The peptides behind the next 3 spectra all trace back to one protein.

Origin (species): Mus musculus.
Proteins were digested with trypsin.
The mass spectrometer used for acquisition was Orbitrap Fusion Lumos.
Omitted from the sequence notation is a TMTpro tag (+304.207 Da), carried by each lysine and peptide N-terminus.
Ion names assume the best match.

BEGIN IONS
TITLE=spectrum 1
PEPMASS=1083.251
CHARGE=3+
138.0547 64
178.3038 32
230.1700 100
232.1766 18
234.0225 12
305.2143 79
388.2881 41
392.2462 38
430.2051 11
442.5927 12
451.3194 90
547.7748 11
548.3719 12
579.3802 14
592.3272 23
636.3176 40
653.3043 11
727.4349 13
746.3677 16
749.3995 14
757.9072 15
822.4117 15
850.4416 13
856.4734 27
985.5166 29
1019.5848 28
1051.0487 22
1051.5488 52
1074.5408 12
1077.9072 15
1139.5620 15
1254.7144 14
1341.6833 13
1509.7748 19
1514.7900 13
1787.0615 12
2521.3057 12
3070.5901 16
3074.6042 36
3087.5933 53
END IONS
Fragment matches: 305.2143 tag ion; 392.2462 b1; 451.3194 y1; 592.3272 b3; 727.4349 y3; 749.3995 b8-NH3^2+; 757.9072 b8^2+; 822.4117 b5; 850.4416 b10^2+; 856.4734 y4; 985.5166 y5; 1254.7144 b6; 1514.7900 b8; 2521.3057 b14
Assignment: SAETEKEMANMKEEFEK (confidence 99%)

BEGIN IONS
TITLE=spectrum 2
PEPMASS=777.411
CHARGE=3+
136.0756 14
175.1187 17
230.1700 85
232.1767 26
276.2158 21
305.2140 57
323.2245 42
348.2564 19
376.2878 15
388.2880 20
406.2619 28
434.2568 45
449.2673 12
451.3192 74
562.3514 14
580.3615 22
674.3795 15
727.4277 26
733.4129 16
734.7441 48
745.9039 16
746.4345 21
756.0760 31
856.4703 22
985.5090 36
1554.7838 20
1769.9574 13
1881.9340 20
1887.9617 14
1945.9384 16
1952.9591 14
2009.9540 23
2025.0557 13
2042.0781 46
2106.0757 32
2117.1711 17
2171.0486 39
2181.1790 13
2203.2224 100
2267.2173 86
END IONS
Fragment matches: 305.2140 tag ion; 406.2619 a1; 434.2568 b1; 451.3192 y1; 562.3514 y2-H2O; 580.3615 y2; 727.4277 y3; 756.0760 precursor-CH4SO^3+; 856.4703 y4; 985.5090 y5
Assignment: EM(ox)ANM(ox)KEEFEK (confidence 99%)

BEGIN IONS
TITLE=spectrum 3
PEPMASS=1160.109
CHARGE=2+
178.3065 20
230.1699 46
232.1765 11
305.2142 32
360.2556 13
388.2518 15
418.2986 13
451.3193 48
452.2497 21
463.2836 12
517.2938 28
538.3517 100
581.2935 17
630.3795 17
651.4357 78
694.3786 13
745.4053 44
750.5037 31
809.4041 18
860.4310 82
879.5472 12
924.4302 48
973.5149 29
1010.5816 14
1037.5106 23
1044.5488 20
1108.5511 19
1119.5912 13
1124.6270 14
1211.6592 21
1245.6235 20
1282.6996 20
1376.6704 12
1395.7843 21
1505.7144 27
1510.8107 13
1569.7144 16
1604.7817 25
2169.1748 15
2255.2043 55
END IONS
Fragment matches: 305.2142 tag ion; 451.3193 y1; 452.2497 b1; 517.2938 b2-CH4SO; 538.3517 y2; 581.2935 b2; 630.3795 b3-CH4SO; 651.4357 y3; 694.3786 b3; 745.4053 b4-CH4SO; 750.5037 y4; 809.4041 b4; 860.4310 b5-CH4SO; 879.5472 y5; 924.4302 b5; 973.5149 b6-CH4SO; 1010.5816 y6; 1037.5106 b6; 1044.5488 b7-CH4SO; 1108.5511 b7; 1124.6270 y7; 1211.6592 y8; 1245.6235 b9-CH4SO; 1282.6996 y9; 1376.6704 b10-CH4SO; 1395.7843 y10; 1505.7144 b11-CH4SO; 1510.8107 y11; 1569.7144 b11; 1604.7817 b12-CH4SO
Assignment: M(ox)EIDDLASNMEVISK (confidence 99%)

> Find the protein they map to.
Myosin-1 (Myh1, Q5SX40).